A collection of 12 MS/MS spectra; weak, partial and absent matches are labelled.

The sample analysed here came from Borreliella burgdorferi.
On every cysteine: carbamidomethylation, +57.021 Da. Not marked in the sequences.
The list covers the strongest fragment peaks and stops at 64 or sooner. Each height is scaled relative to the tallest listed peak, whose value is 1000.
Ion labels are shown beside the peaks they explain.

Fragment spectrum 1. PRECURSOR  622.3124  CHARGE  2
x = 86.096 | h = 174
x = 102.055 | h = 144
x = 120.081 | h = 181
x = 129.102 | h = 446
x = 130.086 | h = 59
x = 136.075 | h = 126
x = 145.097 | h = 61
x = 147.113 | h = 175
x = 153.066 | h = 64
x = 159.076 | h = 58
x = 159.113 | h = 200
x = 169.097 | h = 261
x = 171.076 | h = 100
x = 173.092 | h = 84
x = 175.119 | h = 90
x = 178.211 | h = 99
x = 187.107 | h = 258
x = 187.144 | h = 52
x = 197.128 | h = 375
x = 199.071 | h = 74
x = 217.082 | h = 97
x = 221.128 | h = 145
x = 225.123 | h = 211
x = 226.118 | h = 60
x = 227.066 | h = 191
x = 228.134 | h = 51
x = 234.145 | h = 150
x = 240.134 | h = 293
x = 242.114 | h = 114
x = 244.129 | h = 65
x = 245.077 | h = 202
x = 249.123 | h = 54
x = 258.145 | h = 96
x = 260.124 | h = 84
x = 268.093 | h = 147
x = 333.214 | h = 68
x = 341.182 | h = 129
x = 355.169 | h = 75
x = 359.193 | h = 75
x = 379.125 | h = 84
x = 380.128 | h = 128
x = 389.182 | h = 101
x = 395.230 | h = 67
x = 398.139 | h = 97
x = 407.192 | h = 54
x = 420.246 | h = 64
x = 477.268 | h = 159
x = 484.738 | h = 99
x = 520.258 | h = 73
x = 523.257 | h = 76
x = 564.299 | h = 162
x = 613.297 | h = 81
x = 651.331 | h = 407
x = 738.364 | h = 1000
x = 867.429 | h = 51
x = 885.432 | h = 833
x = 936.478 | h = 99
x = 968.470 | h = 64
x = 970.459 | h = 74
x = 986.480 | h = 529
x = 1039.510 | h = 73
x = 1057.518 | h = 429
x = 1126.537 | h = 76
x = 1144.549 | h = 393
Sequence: not identified
Measured neutral mass: 1242.610 Da

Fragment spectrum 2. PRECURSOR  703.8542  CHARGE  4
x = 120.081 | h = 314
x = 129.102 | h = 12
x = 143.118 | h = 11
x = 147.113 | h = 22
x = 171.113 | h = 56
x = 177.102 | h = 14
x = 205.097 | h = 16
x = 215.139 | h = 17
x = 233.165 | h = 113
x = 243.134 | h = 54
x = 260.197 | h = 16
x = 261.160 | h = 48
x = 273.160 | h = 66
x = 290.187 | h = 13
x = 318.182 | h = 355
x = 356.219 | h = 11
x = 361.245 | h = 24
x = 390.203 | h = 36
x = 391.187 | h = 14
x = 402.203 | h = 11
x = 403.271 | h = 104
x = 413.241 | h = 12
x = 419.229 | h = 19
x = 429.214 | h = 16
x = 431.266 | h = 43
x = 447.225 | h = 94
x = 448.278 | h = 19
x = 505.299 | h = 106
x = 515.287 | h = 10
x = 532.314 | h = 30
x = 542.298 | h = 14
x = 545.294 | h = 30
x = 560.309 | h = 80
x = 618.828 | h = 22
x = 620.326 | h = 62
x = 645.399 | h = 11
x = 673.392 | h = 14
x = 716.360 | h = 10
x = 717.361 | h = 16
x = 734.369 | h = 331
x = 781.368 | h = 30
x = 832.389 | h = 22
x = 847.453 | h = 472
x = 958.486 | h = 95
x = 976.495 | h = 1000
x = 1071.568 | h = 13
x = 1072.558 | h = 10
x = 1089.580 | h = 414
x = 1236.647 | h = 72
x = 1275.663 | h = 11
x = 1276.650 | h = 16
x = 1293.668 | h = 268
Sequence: none found
Measured neutral mass: 2811.388 Da

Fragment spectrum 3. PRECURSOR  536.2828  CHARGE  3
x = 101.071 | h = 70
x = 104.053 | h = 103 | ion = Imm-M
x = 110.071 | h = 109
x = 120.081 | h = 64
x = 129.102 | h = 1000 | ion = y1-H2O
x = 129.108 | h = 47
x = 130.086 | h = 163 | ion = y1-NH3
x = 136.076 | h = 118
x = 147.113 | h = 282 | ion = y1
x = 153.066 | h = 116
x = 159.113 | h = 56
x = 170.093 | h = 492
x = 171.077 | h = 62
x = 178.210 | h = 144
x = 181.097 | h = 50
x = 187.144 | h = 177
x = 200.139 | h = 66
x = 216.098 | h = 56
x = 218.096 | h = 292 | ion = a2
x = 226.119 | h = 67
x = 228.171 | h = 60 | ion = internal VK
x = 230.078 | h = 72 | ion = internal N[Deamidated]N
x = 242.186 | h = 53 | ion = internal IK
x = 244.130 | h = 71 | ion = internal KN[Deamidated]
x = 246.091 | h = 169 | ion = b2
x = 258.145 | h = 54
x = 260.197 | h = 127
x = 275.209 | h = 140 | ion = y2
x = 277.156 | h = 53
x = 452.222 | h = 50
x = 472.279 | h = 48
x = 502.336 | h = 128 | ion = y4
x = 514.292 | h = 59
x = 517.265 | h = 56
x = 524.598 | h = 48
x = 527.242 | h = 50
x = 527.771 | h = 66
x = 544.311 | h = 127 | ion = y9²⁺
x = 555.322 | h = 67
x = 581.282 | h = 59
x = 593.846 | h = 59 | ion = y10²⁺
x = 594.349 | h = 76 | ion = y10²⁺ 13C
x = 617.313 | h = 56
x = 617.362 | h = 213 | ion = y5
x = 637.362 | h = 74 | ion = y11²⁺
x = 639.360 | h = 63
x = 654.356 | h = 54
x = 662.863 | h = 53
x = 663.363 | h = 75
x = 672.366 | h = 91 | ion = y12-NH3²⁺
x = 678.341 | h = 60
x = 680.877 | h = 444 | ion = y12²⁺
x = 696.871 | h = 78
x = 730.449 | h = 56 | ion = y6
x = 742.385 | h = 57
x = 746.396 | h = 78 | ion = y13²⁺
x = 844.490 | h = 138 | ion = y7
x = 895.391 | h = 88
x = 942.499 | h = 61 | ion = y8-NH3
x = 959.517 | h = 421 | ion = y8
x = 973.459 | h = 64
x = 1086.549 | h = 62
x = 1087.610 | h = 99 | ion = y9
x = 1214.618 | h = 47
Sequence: NMSSVKN[Deamidated]NIDNIKK as its M+1 isotope
Chance of being right: 0.95
Elemental formula: C66H116N20O24S
Backbone bonds with an ion: 12 of 13
Measured neutral mass: 1605.827 Da (M+1 peak)

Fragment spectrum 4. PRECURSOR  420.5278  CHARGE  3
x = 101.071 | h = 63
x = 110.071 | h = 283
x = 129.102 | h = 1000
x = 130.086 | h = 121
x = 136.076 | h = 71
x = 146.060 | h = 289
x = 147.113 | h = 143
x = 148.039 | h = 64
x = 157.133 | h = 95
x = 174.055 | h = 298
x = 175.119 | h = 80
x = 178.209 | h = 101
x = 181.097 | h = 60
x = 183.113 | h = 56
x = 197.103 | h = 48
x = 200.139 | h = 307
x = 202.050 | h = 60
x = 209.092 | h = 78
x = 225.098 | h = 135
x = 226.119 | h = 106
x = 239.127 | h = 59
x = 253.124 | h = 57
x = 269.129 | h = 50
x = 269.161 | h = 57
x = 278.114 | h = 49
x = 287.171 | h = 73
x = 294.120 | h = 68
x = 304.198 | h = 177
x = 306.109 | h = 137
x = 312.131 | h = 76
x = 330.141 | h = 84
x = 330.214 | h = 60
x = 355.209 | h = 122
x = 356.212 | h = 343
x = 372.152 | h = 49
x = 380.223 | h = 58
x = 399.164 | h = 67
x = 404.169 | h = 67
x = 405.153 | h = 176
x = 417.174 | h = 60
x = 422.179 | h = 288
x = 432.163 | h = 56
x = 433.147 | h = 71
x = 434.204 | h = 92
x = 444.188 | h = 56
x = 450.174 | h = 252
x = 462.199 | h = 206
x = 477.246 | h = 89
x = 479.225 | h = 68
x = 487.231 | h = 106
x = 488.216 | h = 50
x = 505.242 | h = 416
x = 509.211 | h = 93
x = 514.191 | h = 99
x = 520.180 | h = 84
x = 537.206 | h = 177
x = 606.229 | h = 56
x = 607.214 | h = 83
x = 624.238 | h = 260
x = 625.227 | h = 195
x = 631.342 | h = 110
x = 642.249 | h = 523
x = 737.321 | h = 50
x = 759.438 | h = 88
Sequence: unidentified
Measured neutral mass: 1258.562 Da

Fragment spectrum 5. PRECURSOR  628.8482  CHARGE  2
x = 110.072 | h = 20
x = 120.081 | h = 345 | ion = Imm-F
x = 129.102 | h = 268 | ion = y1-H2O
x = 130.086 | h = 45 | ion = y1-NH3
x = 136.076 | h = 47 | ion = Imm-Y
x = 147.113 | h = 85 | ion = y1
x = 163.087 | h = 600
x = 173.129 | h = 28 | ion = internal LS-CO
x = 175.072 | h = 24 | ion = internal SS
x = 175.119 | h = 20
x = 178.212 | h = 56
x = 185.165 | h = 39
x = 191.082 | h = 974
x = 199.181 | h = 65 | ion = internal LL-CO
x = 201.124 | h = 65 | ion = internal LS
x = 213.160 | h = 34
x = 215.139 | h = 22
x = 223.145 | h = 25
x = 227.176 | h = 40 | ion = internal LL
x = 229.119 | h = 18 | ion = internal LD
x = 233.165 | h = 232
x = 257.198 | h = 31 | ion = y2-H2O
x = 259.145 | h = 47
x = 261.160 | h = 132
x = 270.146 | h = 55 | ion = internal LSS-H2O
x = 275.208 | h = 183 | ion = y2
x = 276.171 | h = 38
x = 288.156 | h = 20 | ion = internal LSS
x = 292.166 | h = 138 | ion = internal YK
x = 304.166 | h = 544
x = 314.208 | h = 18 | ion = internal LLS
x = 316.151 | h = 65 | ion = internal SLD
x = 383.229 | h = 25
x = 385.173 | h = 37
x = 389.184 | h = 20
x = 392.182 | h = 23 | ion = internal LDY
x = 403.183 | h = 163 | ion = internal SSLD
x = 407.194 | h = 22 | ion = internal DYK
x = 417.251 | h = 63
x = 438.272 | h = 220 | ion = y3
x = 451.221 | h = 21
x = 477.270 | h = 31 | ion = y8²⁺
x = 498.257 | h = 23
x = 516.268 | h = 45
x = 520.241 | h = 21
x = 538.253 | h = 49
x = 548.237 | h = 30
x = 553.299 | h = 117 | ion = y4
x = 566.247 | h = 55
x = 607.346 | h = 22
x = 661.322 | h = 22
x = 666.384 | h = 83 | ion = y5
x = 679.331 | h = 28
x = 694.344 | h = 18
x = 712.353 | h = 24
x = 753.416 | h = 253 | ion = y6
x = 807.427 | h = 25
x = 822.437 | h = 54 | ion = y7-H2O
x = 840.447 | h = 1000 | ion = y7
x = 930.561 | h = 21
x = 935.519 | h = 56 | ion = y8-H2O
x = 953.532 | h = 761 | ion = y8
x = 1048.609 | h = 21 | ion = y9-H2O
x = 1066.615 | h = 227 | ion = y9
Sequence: [Acetyl]-FLLSSLDYKK as its M+1 isotope
Chance of being right: 0.90
Elemental formula: C60H94N12O17
Backbone bonds with an ion: 9 of 9
Measured neutral mass: 1255.682 Da (M+1 peak)

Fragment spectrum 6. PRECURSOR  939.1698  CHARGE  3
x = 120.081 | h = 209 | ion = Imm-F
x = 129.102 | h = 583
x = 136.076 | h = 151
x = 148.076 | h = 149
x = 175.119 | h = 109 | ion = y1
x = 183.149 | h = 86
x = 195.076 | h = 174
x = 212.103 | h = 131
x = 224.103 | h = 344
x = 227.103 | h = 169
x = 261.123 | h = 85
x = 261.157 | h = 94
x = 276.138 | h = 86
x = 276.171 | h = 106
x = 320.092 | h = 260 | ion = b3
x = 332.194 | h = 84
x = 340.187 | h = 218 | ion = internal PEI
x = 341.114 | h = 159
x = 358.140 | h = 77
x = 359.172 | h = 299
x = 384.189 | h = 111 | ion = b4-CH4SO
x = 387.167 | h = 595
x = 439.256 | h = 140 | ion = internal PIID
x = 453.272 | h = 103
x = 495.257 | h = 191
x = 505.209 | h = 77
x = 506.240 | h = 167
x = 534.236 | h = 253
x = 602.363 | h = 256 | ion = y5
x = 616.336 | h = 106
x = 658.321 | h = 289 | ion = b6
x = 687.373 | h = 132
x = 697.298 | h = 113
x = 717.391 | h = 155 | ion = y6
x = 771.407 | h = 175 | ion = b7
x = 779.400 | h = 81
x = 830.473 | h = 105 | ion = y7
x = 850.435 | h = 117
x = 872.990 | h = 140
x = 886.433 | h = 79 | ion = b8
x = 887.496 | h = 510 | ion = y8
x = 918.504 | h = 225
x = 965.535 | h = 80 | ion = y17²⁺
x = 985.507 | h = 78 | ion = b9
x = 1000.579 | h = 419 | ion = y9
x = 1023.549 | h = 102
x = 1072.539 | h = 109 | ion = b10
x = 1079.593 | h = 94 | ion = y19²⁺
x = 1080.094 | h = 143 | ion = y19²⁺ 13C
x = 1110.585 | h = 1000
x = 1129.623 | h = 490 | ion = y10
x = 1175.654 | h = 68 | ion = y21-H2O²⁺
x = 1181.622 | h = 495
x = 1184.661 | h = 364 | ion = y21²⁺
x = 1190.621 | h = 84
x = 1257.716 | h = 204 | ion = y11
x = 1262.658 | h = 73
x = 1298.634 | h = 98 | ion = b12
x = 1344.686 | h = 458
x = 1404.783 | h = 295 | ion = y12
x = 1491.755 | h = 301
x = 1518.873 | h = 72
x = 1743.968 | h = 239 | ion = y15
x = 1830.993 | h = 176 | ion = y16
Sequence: N[Deamidated]GM[Oxidation]KPIIDVSPEIFKELGIDLSNLR
Chance of being right: 0.99
Elemental formula: C125H207N31O40S
Backbone bonds with an ion: 17 of 24
Measured neutral mass: 2814.488 Da

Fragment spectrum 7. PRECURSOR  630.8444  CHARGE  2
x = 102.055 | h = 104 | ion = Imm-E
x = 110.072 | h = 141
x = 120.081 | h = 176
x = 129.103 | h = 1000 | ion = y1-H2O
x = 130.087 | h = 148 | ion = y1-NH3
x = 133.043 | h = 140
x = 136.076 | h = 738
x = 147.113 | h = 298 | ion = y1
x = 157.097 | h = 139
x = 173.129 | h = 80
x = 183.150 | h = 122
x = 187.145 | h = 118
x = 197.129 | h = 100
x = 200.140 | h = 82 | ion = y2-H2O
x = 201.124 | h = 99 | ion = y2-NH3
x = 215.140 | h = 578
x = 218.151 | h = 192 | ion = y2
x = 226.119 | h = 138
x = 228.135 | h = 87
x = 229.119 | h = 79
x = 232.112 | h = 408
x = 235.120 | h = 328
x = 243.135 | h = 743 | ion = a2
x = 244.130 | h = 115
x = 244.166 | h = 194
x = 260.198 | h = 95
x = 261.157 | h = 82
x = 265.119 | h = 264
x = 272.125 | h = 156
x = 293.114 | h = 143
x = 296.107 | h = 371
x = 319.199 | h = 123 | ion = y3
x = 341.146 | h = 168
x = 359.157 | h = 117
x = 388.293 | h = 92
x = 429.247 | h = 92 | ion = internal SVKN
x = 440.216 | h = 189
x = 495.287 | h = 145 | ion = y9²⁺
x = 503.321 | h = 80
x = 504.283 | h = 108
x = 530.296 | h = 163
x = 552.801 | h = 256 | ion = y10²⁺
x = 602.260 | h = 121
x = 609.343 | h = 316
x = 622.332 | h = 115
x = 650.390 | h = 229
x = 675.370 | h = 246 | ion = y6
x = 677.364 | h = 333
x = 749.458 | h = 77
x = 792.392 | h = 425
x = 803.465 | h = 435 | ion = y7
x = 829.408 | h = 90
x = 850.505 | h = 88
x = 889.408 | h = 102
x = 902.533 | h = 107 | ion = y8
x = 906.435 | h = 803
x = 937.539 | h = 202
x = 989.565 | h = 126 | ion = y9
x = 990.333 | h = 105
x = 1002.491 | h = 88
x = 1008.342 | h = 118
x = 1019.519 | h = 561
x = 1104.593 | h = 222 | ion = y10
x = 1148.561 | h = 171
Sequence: [Acetyl]-IDSVKNELTAK as its M+1 isotope
Chance of being right: 0.90
Elemental formula: C54H94N14O20
Backbone bonds with an ion: 8 of 10
Measured neutral mass: 1259.674 Da (M+1 peak)

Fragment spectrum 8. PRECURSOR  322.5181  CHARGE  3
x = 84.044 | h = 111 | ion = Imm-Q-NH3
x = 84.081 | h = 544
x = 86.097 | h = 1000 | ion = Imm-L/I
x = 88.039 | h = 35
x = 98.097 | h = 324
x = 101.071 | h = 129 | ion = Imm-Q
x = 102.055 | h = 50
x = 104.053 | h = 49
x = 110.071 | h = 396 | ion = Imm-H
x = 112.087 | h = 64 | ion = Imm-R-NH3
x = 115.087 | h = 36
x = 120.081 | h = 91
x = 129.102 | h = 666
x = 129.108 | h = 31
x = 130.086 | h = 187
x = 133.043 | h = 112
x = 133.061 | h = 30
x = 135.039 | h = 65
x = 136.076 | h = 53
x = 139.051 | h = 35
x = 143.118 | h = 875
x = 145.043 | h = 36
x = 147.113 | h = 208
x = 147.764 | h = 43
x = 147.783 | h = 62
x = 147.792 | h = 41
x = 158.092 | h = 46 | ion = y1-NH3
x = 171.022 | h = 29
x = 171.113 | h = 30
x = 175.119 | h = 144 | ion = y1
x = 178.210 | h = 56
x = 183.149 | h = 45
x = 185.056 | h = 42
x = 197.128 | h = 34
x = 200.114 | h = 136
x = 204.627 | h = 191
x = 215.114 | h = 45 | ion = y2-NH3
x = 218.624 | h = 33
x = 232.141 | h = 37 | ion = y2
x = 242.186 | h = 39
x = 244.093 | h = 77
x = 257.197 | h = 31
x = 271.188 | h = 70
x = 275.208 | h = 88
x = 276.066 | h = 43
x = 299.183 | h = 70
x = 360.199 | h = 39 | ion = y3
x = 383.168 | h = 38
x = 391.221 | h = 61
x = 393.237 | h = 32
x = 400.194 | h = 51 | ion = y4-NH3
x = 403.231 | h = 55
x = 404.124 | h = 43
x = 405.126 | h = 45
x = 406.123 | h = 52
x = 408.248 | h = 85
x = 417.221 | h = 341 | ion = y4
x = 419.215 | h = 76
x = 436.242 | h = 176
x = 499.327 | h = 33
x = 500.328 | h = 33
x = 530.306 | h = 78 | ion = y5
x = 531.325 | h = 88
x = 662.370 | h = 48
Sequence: [Acetyl]-RVHLGQGR as its M+1 isotope
Chance of being right: 0.90
Elemental formula: C40H69N17O11
Backbone bonds with an ion: 5 of 7
Measured neutral mass: 964.532 Da (M+1 peak)

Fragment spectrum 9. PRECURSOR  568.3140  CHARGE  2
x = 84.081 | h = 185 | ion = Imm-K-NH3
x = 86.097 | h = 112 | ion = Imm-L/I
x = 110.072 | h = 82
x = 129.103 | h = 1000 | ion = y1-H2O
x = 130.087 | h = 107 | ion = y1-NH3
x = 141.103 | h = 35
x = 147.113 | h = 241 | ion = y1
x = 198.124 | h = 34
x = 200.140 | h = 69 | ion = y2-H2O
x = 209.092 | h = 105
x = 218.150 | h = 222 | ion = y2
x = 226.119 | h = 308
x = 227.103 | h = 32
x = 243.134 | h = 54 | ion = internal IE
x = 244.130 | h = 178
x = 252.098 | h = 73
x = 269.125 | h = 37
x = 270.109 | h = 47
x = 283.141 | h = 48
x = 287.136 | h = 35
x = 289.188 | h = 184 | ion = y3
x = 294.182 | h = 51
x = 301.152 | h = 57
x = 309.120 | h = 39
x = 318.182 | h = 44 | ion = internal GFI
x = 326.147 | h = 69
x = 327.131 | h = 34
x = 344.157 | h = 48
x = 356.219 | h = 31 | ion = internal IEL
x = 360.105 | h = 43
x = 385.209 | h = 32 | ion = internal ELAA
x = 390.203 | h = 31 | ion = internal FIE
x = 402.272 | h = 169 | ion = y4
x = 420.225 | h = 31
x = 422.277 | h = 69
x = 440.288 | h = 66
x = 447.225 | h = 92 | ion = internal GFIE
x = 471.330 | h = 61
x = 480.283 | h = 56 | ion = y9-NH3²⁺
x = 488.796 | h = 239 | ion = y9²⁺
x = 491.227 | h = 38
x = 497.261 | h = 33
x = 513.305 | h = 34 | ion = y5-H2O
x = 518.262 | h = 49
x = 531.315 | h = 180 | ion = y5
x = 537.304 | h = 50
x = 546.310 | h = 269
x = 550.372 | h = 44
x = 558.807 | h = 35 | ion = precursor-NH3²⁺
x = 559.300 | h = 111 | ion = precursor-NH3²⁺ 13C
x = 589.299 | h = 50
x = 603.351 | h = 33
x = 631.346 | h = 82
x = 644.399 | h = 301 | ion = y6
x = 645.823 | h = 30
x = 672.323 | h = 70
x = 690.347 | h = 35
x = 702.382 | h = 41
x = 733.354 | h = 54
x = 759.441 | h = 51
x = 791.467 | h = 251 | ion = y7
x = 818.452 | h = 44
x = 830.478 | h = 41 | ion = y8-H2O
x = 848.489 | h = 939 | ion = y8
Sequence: [Acetyl]-DKGFIELAAK as its M+2 isotope
Chance of being right: 0.90
Elemental formula: C52H84N12O16
Backbone bonds with an ion: 9 of 9
Measured neutral mass: 1134.613 Da (M+2 peak)

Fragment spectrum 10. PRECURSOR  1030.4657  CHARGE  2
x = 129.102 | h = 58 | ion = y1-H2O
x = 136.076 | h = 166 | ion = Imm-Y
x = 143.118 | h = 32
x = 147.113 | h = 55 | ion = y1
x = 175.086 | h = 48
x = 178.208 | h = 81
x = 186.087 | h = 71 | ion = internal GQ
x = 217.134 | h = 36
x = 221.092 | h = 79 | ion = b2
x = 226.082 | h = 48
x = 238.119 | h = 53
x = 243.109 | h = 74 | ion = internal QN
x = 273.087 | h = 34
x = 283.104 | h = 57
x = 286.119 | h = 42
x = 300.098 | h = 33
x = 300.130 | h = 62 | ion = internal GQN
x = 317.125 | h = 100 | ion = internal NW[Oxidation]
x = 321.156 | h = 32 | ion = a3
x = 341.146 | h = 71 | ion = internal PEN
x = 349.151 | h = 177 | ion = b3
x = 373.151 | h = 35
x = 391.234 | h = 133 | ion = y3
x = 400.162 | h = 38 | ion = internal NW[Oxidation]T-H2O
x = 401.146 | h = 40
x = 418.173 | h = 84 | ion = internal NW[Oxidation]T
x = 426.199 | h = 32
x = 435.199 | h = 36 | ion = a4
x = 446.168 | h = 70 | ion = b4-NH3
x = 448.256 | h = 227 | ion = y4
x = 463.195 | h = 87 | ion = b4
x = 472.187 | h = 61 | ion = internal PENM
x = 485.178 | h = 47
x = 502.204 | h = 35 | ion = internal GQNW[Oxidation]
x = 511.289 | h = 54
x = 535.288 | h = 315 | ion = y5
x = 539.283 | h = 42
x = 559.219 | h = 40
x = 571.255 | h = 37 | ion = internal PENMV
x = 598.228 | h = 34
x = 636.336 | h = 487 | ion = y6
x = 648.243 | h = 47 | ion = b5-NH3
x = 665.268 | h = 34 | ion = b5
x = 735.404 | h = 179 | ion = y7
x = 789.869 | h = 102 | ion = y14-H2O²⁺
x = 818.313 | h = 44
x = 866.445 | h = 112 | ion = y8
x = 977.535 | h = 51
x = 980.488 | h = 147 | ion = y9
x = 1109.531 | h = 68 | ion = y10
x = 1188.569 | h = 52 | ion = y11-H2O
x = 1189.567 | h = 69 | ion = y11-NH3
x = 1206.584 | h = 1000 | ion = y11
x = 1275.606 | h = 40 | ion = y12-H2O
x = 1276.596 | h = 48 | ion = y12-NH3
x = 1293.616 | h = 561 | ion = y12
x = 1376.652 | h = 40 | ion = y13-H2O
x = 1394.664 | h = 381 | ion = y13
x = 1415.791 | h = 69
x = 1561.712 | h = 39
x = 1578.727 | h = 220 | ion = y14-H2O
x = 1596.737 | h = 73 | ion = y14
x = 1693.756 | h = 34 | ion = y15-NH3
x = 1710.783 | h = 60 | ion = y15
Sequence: YGQNW[Oxidation]TSPENMVTSGPFK as its M+1 isotope
Chance of being right: 0.99
Elemental formula: C91H131N23O30S
Backbone bonds with an ion: 15 of 17
Measured neutral mass: 2058.917 Da (M+1 peak)

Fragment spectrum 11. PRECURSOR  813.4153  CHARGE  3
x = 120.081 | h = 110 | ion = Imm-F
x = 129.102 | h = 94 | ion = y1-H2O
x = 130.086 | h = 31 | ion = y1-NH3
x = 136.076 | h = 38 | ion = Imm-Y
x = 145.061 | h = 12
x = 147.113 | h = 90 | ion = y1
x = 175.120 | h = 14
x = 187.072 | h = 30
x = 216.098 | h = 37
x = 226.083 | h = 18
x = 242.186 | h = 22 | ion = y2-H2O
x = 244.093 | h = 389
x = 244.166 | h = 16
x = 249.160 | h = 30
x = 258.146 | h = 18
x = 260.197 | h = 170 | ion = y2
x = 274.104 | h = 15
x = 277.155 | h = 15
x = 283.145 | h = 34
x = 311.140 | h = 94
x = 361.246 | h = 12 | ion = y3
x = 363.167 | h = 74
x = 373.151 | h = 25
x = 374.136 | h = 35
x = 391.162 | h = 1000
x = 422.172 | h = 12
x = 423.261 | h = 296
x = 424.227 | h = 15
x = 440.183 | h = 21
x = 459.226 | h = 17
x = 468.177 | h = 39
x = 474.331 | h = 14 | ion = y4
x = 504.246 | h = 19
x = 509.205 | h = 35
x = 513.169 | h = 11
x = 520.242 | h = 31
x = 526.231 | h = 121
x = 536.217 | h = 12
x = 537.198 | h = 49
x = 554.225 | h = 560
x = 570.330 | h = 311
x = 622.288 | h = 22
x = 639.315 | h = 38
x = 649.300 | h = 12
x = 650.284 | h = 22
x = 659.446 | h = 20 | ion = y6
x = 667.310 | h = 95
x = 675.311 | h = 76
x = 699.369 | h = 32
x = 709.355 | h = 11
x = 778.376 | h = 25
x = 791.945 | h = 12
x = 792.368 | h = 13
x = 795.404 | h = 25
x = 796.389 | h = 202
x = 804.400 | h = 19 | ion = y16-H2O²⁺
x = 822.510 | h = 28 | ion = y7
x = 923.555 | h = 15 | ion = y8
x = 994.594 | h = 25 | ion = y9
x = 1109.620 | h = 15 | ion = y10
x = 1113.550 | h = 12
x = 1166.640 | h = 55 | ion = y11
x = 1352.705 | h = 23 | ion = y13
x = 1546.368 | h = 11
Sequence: [Acetyl]-NGHKFSVSGEGEGDATYGKLTLK as its M+1 isotope
Chance of being right: 0.70
Alternative assignments: [Acetyl]-N[Deamidated]GHKFSVSGEGEGDATYGKLTLK (0.20)
Measured neutral mass: 2437.224 Da (M+1 peak)

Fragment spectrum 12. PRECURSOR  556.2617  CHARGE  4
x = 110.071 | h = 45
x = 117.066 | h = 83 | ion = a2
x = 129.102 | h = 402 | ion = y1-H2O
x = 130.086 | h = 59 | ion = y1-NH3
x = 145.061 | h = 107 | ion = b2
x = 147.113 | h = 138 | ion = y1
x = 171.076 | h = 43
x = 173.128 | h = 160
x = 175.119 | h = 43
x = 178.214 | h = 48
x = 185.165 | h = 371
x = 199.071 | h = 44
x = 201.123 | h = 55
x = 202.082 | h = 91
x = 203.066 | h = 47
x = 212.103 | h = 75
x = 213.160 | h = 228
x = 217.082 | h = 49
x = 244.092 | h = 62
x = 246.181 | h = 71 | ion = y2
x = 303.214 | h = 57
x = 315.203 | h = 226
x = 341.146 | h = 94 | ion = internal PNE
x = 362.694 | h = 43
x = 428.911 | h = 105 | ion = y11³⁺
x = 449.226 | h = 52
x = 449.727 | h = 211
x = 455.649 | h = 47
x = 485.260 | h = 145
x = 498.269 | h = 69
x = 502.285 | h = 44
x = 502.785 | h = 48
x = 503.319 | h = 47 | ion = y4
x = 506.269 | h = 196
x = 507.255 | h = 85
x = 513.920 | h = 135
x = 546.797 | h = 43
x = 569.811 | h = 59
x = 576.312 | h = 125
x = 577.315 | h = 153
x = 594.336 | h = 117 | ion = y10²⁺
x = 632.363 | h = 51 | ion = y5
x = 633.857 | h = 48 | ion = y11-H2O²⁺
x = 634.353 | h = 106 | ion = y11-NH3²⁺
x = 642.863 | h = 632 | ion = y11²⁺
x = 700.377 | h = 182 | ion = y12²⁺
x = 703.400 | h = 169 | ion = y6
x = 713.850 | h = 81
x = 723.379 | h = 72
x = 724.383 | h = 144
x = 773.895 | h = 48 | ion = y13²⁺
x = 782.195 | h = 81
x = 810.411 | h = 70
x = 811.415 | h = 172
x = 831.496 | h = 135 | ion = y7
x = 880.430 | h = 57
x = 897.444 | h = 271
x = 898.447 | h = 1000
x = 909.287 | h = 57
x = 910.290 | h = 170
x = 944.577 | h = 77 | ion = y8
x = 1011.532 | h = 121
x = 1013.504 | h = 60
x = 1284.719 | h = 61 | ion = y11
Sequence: GSSNSENM[Oxidation]DPNEIKAEEKVK
Chance of being right: 0.99
Elemental formula: C89H148N26O38S
Backbone bonds with an ion: 12 of 19
Measured neutral mass: 2221.018 Da